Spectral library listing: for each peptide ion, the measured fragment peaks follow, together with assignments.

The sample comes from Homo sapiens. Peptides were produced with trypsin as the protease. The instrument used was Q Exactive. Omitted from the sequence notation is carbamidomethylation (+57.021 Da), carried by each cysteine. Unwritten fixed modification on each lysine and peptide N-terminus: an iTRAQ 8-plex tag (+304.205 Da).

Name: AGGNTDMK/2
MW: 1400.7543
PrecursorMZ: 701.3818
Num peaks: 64
101.088 31
103.088 35
104.054 36 imm M
129.103 30
139.086 127
141.094 191
141.103 89
143.101 302
145.100 233
145.110 209
147.109 222
149.117 108
157.098 64
158.081 77
159.105 100
160.088 475
161.111 128
162.081 33
162.095 894
163.111 174
165.118 58
173.111 32
175.120 66
177.115 36
181.122 62
187.126 32
188.111 81
201.183 999
203.184 399
205.137 64
205.190 276
219.193 444
221.194 159
223.201 77
232.197 30
265.140 30
297.162 111
301.180 81
304.227 92
305.209 225 whole tag
348.252 84 a1
362.269 57
376.247 508 b1
433.267 125 b2
451.315 252 y1
490.292 70 b3
496.332 99
582.355 306 y2
597.381 59
604.332 160 b4
705.386 36 b5
722.307 30
820.402 361 b6
951.453 70 b7
968.475 76
1026.506 85 y7
1027.522 30
1079.551 32
1080.551 52
1097.551 438
1099.542 73
1183.574 78
1239.631 36
1241.641 32
P(correct): 99%

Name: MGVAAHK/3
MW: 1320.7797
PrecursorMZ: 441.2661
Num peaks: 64
102.055 18
110.072 999 imm H
129.102 59
130.086 19
136.076 47
139.086 42
141.093 93
141.103 120
143.100 140
143.109 62
145.100 234
145.110 52
147.108 209
153.109 153
156.077 78
157.097 44
158.081 68
159.103 115
160.088 358
161.110 76
162.094 347
163.098 355
163.111 184
165.117 94
170.099 20
171.076 16
175.119 71
181.109 24
188.152 16
192.077 18
200.180 18
201.183 785
202.134 44
203.184 193
205.190 93
209.103 54
215.122 40
219.193 430
221.194 105
223.200 51
233.132 16
255.085 15
269.149 106
285.686 56
294.691 330 y2 2+
305.211 162 whole tag
323.220 107
330.210 57 y3 2+
365.729 17 y4 2+
370.189 18
376.246 21
408.253 17 a1
420.236 24
436.252 186 b1
451.316 443 y1
468.274 28
492.276 19
493.273 464 b2
537.293 18
564.342 160 a3
588.377 80 y2
592.341 272 b3
663.379 258 b4
734.414 108 b5
P(correct): 99%

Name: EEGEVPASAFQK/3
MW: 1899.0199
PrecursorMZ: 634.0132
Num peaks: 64
102.055 50 imm E
110.072 81
129.102 46
136.076 63
139.087 98
141.093 126
141.102 254
143.100 206
145.100 184
145.110 129
147.109 168
149.117 71
159.104 49
161.111 48
162.095 55
163.098 57
163.111 63
165.102 54
169.097 202
175.119 43
191.118 47
201.183 607
203.184 270
205.190 170
219.193 362
221.194 150
223.201 85
238.119 389 int PAS-H2O
256.129 135 int PAS
276.135 46
281.186 68
305.209 209 whole tag
309.156 102
313.699 128
327.165 50 int PASA
341.091 50
344.164 64
376.245 149
395.229 66
404.278 195
418.293 59
434.252 238 b1
451.315 683 y1
489.332 125
491.276 130
517.362 51
561.363 103 y2-H2O
562.349 288 y2-NH3
563.286 131
579.374 131 y2
580.370 47
590.342 66
620.312 136 b3
703.434 50
721.363 183 a4
726.441 165 y3
748.356 64
749.359 999 b4
797.486 66 y4
820.432 129 a5
848.427 656 b5
863.543 61
884.511 62 y5
962.625 141
P(correct): 99%

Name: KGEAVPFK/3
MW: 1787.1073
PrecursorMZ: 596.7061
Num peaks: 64
101.071 131
110.072 351
129.102 100
130.086 68
136.076 137
139.086 115
141.093 217
141.102 106
143.100 343
145.100 271
145.110 136
147.109 239
149.116 101
153.108 64
157.098 69
159.104 142
160.088 203
161.110 169
162.095 240
163.098 310
163.111 172
165.117 76
175.119 156
201.183 999
203.183 412
205.190 201
217.133 110
219.193 480
221.194 224
223.200 95
255.086 165
257.092 70
259.092 67
305.209 211 whole tag
342.699 64
369.257 178 b1 2+
394.729 104
397.769 90 b2 2+
418.292 105
430.270 102
444.273 171
444.765 73
448.293 96
451.315 576 y1
461.310 79
462.288 523 b3 2+
479.784 162
483.270 85
483.816 127
497.310 74
497.808 451 b4 2+
521.302 154
533.344 196
547.344 165 b5 2+
598.385 251 y2
618.344 74
619.360 64
690.414 72
695.436 369 y3
718.438 68
789.467 70
887.523 70
958.565 66
994.605 86 b4
P(correct): 99%